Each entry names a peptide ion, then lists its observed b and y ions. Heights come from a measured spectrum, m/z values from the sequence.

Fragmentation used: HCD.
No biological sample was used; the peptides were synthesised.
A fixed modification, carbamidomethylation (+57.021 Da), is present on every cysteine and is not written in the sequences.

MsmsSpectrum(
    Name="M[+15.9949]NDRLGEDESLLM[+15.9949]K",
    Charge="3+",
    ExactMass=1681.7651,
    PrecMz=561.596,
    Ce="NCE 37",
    msms={147.113: (43, "y1"), 260.662: (3, "y4++"), 262.086: (8, "b2"), 267.110: (11, "b4++"), 294.148: (100, "y2"), 304.178: (2, "y5++"), 323.652: (1, "b5++"), 352.163: (3, "b6++"), 377.113: (3, "b3"), 407.232: (72, "y3"), 416.685: (4, "b7++"), 474.198: (14, "b8++"), 520.316: (27, "y4"), 533.214: (20, "b4"), 538.719: (7, "b9++"), 582.235: (3, "b10++"), 607.348: (47, "y5"), 646.298: (6, "b5"), 653.837: (7, "y11++"), 695.319: (7, "b12++"), 703.319: (17, "b6"), 711.351: (8, "y12++"), 736.391: (30, "y6"), 768.372: (17, "y13++"), 832.362: (11, "b7"), 851.418: (12, "y7"), 947.389: (16, "b8"), 980.461: (2, "y8"), 1037.482: (4, "y9"), 1076.431: (3, "b9"), 1163.463: (8, "b10"), 1276.547: (3, "b11")}
)

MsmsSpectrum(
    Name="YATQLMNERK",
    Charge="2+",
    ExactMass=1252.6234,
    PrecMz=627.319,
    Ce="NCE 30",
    msms={147.113: (5, "y1"), 235.108: (56, "b2"), 303.214: (16, "y2"), 336.155: (17, "b3"), 395.716: (4, "y6++"), 432.257: (8, "y3"), 459.745: (14, "y7++"), 464.214: (10, "b4"), 510.269: (100, "y8++"), 545.787: (35, "y9++"), 546.299: (37, "y4"), 554.266: (1, "b9++"), 577.298: (7, "b5"), 677.340: (89, "y5"), 708.339: (2, "b6"), 790.424: (98, "y6"), 918.483: (47, "y7"), 1019.530: (61, "y8"), 1090.567: (13, "y9"), 1107.525: (4, "b9")}
)

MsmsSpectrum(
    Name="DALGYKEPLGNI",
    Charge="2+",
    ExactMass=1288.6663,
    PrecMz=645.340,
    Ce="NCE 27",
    msms={132.102: (15, "y1"), 187.071: (63, "b2"), 246.145: (27, "y2"), 300.155: (42, "b3"), 303.166: (20, "y3"), 357.177: (30, "b4"), 416.250: (2, "y4"), 437.719: (7, "b8++"), 467.256: (1, "y8++"), 494.261: (3, "b9++"), 495.766: (1, "y9++"), 513.303: (43, "y5"), 520.240: (15, "b5"), 522.772: (4, "b10++"), 552.308: (14, "y10++"), 579.793: (9, "b11++"), 642.346: (9, "y6"), 648.335: (4, "b6"), 770.441: (35, "y7"), 777.378: (33, "b7"), 874.430: (6, "b8"), 933.504: (27, "y8"), 987.515: (33, "b9"), 990.525: (100, "y9"), 1044.536: (28, "b10"), 1103.609: (9, "y10"), 1158.579: (16, "b11")}
)

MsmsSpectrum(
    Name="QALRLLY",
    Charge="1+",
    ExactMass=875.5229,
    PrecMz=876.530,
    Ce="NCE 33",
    msms={200.103: (31, "b2"), 313.187: (38, "b3"), 469.288: (100, "b4"), 564.350: (20, "y4"), 582.372: (40, "b5"), 677.434: (18, "y5"), 695.456: (88, "b6")}
)

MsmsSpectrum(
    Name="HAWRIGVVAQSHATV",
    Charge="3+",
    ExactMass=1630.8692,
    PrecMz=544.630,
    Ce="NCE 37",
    msms={110.071: (100, "Imm-H"), 118.086: (2, "y1"), 209.103: (21, "b2"), 219.134: (6, "y2"), 276.146: (2, "b4++"), 361.198: (4, "b6++"), 410.732: (8, "b7++"), 427.230: (3, "y4"), 460.267: (13, "b8++"), 495.785: (14, "b9++"), 559.815: (23, "b10++"), 603.331: (25, "b11++"), 671.860: (1, "b12++"), 721.389: (2, "b6"), 820.458: (4, "b7"), 919.526: (3, "b8"), 990.563: (5, "b9"), 1118.622: (2, "b10"), 1205.654: (2, "b11")}
)

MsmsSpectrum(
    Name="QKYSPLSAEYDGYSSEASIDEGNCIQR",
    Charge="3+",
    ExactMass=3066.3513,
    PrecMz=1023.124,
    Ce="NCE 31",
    msms={175.119: (17, "y1"), 257.161: (2, "b2"), 303.178: (19, "y2"), 416.262: (7, "y3"), 420.224: (5, "b3"), 507.256: (8, "b4"), 552.759: (2, "y9++"), 576.292: (15, "y4"), 670.312: (2, "b12++"), 690.335: (12, "y5"), 717.393: (4, "b6"), 747.357: (46, "y6"), 751.844: (2, "b13++"), 783.347: (1, "y14++"), 804.425: (4, "b7"), 875.462: (5, "b8"), 876.399: (42, "y7"), 903.397: (2, "b16++"), 938.915: (4, "b17++"), 982.431: (2, "b18++"), 991.426: (100, "y8"), 1004.505: (9, "b9"), 1104.510: (28, "y9"), 1167.568: (2, "b10"), 1191.542: (47, "y10"), 1262.579: (26, "y11"), 1282.595: (4, "b11"), 1339.616: (2, "b12"), 1391.622: (8, "y12"), 1478.654: (6, "y13"), 1502.680: (2, "b13"), 1565.686: (6, "y14")}
)

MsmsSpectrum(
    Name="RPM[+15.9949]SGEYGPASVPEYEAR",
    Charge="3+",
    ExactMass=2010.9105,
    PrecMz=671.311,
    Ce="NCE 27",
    msms={246.156: (3, "y2"), 382.682: (27, "y6++"), 432.217: (1, "y7++"), 447.692: (5, "b8++"), 496.219: (11, "b9++"), 531.737: (11, "b10++"), 538.262: (5, "y4"), 559.777: (4, "y10++"), 575.253: (9, "b11++"), 624.788: (1, "b12++"), 667.305: (3, "y5"), 674.293: (5, "b6"), 764.357: (100, "y6"), 837.356: (8, "b7"), 863.426: (5, "y7"), 894.377: (26, "b8"), 950.458: (9, "y8"), 1021.495: (2, "y9"), 1062.467: (3, "b10"), 1118.548: (2, "y10"), 1149.499: (3, "b11"), 1248.568: (7, "b12")}
)

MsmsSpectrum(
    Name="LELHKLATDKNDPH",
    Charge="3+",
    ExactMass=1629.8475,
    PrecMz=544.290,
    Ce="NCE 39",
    msms={156.077: (90, "y1"), 243.134: (32, "b2"), 253.130: (100, "y2"), 356.218: (1, "b3"), 368.156: (3, "y3"), 482.199: (5, "y4"), 493.277: (7, "b4"), 511.287: (3, "b9++"), 569.796: (2, "y10++"), 610.294: (4, "y5"), 621.372: (7, "b5"), 632.356: (1, "b11++"), 638.326: (2, "y11++"), 689.870: (2, "b12++"), 725.321: (3, "y6"), 734.456: (4, "b6"), 805.493: (2, "b7"), 826.369: (3, "y7"), 897.406: (4, "y8"), 1010.490: (4, "y9"), 1021.568: (2, "b9"), 1138.585: (2, "y10")}
)

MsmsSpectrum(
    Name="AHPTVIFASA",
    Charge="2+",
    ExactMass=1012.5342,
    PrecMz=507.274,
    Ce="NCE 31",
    msms={177.087: (100, "y2"), 209.103: (44, "b2"), 248.124: (9, "y3"), 310.182: (5, "b6++"), 383.716: (8, "b7++"), 407.204: (7, "b4"), 419.235: (7, "b8++"), 506.272: (29, "b5"), 619.356: (79, "b6"), 766.425: (62, "b7"), 837.462: (29, "b8")}
)

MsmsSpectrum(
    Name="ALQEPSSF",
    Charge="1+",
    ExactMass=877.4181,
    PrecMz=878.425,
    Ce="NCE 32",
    msms={166.086: (6, "y1"), 185.128: (12, "b2"), 253.118: (19, "y2"), 313.187: (31, "b3"), 340.150: (10, "y3"), 437.203: (100, "y4"), 442.230: (15, "b4"), 539.282: (2, "b5"), 566.246: (6, "y5"), 694.304: (1, "y6"), 713.346: (2, "b7")}
)